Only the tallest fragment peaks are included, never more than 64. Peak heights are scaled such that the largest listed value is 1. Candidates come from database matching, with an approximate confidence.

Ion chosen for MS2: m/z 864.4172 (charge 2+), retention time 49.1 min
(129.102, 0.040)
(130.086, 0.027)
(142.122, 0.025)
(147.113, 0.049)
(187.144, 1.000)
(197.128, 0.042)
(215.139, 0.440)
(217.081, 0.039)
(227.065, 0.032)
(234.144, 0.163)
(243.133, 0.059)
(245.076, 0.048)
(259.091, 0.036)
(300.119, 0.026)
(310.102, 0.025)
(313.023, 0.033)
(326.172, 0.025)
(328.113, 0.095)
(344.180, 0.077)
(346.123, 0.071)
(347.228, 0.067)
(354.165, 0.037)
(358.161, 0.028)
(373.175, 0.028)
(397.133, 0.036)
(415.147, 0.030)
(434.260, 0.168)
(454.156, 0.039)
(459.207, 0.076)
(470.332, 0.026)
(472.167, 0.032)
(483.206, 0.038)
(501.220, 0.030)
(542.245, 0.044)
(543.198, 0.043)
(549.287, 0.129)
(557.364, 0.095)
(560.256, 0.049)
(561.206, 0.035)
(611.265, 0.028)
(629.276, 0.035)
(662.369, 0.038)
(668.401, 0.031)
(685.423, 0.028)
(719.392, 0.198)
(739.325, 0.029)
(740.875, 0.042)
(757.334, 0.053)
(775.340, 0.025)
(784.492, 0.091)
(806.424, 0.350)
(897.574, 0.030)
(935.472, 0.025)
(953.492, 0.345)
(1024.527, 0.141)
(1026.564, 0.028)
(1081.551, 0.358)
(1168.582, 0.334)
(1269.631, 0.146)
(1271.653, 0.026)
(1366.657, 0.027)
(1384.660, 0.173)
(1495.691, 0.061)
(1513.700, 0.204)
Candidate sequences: {"TIEDTSGAFSGLDSLSK": 0.99}
Calculated mass: 1726.8261 Da; Mass error: -3.6 ppm; Explained intensity: 84%; Measured neutral mass: 1726.820 Da
Fragment annotation:
y1-H2O 129.102
y1-NH3 130.086
y1 147.113
a2 187.144
b2-H2O 197.128
b2 215.139
internal DT 217.081
internal ED-H2O 227.065
y2 234.144
internal IE 243.133
internal ED 245.076
b3-H2O 326.172
internal EDT-H2O 328.113
b3 344.180
internal EDT 346.123
y3 347.228
internal IED 358.161
y4 434.260
b4 459.207
b5-H2O 542.245
y5 549.287
b5 560.256
b6-H2O 629.276
y6 662.369
y7 719.392
b8-H2O 757.334
b8 775.340
y8 806.424
y9 953.492
y10 1024.527
y11 1081.551
y12 1168.582
y13 1269.631
y14-H2O 1366.657
y14 1384.660
y15-H2O 1495.691
y15 1513.700

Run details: Source species: Homo sapiens. Fragmentation mode: HCD.